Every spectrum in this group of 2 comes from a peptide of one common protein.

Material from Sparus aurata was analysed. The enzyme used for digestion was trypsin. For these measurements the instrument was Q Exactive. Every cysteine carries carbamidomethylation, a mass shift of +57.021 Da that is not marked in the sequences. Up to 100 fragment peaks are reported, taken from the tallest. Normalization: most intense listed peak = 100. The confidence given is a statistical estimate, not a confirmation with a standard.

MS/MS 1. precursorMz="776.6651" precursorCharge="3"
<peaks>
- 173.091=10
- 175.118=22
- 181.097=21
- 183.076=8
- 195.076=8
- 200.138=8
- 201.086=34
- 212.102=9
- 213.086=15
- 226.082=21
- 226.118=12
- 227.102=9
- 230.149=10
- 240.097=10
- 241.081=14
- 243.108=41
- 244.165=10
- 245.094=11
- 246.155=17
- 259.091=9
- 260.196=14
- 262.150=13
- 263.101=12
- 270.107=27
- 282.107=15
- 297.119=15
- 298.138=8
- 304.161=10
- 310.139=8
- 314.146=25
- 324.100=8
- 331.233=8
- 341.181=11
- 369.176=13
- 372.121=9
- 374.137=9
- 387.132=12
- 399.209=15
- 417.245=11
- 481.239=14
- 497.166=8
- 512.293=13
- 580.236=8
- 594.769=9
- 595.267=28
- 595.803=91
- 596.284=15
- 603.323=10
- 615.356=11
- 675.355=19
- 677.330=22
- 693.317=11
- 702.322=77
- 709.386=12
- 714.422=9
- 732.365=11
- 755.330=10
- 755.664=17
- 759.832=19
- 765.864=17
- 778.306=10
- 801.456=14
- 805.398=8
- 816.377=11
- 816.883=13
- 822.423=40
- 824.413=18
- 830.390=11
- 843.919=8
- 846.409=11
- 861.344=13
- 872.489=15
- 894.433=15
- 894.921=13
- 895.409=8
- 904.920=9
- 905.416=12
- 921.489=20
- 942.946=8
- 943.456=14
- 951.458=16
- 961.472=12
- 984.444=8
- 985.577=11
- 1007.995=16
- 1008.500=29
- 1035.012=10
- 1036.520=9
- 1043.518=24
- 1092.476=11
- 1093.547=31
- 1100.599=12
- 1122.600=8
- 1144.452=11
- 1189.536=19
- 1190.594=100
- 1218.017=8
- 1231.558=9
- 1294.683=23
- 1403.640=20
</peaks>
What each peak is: 260.20 y(2) | 331.23 y(3) | 709.39 y(7) | 824.41 y(8) | 961.47 y(9) | 481.24 y(9)²⁺ | 596.28 y(11)²⁺ | 1403.64 y(13) | 702.32 y(13)²⁺ | 759.83 y(14)²⁺ | 816.38 y(15)²⁺ | 245.09 b(2) | 374.14 b(3) | 943.46 y(9)-H2O | 693.32 y(13)-H2O²⁺ | 181.10 b(2)-CH4SO | 310.14 b(3)-CH4SO | 861.34 b(7)-CH4SO | 755.33 parent-CH4SO³⁺ | 755.66 parent-CH4SO³⁺ isotope | 816.88 y(15)²⁺ isotope
Top hit: M[+15.9949]PECYLDPDTEHDASYGALK, 99%

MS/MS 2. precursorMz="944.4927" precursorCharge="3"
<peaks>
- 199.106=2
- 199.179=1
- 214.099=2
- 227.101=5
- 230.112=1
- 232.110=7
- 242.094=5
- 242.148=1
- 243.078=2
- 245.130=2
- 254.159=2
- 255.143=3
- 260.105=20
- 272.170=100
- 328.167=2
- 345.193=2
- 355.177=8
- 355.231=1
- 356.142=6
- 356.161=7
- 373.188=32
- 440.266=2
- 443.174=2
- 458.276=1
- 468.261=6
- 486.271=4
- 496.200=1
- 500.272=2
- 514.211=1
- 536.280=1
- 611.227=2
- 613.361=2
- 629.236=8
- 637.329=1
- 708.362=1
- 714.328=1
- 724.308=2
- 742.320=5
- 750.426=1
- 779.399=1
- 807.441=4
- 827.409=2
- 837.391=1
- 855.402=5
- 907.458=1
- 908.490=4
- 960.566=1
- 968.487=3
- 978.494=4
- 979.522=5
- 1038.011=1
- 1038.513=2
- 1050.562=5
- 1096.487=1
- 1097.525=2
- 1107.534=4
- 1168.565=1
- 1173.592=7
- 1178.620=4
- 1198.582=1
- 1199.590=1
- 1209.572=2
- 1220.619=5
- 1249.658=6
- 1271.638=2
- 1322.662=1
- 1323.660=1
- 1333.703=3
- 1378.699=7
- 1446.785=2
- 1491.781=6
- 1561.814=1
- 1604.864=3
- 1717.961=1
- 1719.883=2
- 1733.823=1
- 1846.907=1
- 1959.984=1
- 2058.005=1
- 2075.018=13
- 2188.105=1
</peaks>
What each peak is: 272.17 y(2) | 613.36 y(5) | 750.43 y(6) | 807.44 y(7) | 908.49 y(8) | 979.52 y(9) | 1050.56 y(10) | 1178.62 y(11) | 1249.66 y(12) | 1378.70 y(13) | 1491.78 y(14) | 1604.86 y(15) | 1717.96 y(16) | 1173.59 y(22)²⁺ | 260.11 b(2) | 373.19 b(3) | 486.27 b(4) | 254.16 y(2)-H2O | 255.14 y(2)-NH3 | 242.09 b(2)-H2O | 243.08 b(2)-NH3 | 355.18 b(3)-H2O | 356.16 b(3)-NH3 | 468.26 b(4)-H2O | 1096.49 b(10)-H2O | 1209.57 b(11)-H2O | 1322.66 b(12)-H2O | 1271.64 b(24)-H2O²⁺ | 232.11 a(2) | 345.19 a(3) | 458.28 a(4) | 199.11 int. PE-CO | 227.10 int. PE | 230.11 int. ATG | 245.13 int. ML | 356.14 int. PEE | 443.17 int. PEES | 514.21 int. PEESA | 629.24 int. PEESAD | 1323.66 b(12)-H2O isotope
Top hit: QMLLPEESADLLLEAQAATGHIIDPR, 99%

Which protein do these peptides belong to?
Desmoplakin b (LOC115591463, A0A671W225).